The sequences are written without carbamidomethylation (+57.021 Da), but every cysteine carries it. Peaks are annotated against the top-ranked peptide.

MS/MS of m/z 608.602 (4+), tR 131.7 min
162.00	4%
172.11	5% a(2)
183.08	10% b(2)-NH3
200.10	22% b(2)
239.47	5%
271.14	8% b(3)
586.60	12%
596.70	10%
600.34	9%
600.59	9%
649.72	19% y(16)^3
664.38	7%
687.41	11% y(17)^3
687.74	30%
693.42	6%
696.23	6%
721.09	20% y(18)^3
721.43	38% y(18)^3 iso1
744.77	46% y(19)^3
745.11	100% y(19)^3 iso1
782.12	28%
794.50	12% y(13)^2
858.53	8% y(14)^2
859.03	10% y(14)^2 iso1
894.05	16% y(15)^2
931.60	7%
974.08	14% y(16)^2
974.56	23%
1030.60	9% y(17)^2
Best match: AQATICAQYKIAVTLLREILR
Certainty: 90%
Modified residues: only the fixed ones
Calculated mass: 2430.3781 Da
Bond coverage: 7 of 20
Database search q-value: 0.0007
Observed mass: 2430.379 Da

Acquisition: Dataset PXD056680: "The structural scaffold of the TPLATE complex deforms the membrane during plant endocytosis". The sample comes from Arabidopsis thaliana. The digesting enzyme was trypsin.